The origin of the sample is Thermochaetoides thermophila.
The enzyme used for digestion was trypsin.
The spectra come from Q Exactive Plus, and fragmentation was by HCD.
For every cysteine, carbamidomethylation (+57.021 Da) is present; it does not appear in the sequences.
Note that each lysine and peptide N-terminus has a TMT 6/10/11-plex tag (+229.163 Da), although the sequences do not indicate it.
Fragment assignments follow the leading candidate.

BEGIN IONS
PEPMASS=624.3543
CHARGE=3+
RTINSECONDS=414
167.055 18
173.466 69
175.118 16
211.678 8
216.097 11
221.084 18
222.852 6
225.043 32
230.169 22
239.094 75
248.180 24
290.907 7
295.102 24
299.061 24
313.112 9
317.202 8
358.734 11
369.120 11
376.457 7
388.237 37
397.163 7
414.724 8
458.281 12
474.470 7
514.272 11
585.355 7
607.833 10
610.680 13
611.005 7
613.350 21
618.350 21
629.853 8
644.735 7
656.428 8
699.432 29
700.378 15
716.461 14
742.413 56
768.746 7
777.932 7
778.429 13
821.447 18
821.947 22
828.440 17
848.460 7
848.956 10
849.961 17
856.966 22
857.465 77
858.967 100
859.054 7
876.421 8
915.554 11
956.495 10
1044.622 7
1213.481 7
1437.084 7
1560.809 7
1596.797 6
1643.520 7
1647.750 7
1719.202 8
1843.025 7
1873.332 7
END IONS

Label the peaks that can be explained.
y_1 175.118, y_4 716.461, y_4(2+) 358.734, y_6 915.554, y_6(2+) 458.281, y_9(2+) 629.853, y_11(2+) 742.413, y_12(2+) 777.932, b_1 317.202, b_2 388.237, b_4 613.350, b_5 700.378, b_6 828.440, b_7 956.495, y_4-NH3 699.432, a_4 585.355, precursor-H2O(3+) 618.350, cleaved tag 230.169, y_12(2+) 13C 778.429

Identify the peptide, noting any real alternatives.
SAPQSQQAQPSKR (99%)

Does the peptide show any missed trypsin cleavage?
It contains 1, located after K12.

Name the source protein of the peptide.
HTH La-type RNA-binding domain-containing protein (CTHT_0009940, G0S0G5, Chaetomium thermophilum), residues 398 to 410.